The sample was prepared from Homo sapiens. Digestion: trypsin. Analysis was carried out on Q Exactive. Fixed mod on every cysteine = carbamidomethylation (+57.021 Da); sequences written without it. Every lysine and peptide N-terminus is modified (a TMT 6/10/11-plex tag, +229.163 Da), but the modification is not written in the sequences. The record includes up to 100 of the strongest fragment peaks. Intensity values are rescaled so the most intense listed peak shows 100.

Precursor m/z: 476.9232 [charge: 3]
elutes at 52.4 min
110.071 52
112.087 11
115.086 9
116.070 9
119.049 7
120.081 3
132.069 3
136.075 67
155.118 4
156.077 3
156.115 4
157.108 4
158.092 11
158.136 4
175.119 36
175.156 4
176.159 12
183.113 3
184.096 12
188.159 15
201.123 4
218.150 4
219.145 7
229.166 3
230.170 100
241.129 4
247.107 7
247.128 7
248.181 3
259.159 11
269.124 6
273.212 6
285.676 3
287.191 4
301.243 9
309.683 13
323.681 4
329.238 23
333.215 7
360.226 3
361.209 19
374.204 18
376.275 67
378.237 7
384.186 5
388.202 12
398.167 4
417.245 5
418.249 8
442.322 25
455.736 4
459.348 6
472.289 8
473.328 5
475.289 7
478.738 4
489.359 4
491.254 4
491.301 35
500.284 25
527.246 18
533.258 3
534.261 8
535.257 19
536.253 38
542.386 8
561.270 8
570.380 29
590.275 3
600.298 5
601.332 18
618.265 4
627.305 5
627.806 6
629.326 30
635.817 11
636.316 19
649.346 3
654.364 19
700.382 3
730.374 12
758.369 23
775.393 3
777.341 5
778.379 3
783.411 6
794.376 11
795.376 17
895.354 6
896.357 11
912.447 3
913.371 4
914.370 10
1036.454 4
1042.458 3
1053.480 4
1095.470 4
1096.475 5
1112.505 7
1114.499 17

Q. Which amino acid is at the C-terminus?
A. K, that is, lysine.

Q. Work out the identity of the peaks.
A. 112.087 = imm(R-17); 136.075 = imm(Y); 230.170 = intact tag; 259.159 = b2^2; 323.681 = b3^2; 333.215 = a1; 361.209 = b1; 376.275 = y1; 388.202 = b4^2; 491.301 = y2; 500.284 = b2-17; 527.246 = b6^2; 629.326 = b3-17; 654.364 = y3; 758.369 = b4-17; 775.393 = b4; 783.411 = y4; 912.447 = y5; 1036.454 = b6-17; 1053.480 = b6

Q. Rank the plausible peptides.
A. MREEYDK (prob. 0.99)

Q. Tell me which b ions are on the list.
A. b1, b2, b3, b4 and b6.

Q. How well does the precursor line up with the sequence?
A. From the calculated m/z, 476.9234, an error of -0.5 ppm follows.